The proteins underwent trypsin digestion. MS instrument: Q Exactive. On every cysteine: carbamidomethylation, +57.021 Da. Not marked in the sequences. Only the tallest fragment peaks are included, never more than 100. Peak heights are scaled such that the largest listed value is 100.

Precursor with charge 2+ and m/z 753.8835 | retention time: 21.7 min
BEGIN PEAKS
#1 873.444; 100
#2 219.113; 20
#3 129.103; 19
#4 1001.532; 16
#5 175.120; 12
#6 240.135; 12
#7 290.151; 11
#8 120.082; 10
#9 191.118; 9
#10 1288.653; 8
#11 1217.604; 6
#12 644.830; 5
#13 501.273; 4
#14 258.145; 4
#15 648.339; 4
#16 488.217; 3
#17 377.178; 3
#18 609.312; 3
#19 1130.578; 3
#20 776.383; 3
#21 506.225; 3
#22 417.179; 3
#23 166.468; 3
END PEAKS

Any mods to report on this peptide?
No, there is none to report.

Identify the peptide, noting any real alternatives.
FAASEKPQSVTADR [99%]

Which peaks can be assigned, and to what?
y8 (873.444); b2 (219.113); y9 (1001.532); y1 (175.120); EK-H2O internal (240.135); b3 (290.151); immonium F (120.082); a2 (191.118); y12 (1288.653); b12 (1217.604); y12++ (644.830); y9++ (501.273); EK internal (258.145); y6 (648.339); b5-H2O (488.217); b4 (377.178); b12++ (609.312); y10 (1130.578); y7 (776.383); b5 (506.225)

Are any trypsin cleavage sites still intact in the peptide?
No, none.

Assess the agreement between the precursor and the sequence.
That is an error of +3.3 ppm, since the calculated m/z is 753.8810.

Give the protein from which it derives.
Cyclic beta 1-2 glucan synthetase (BruAb1_0108, Q57FR0), residues 2271 to 2284.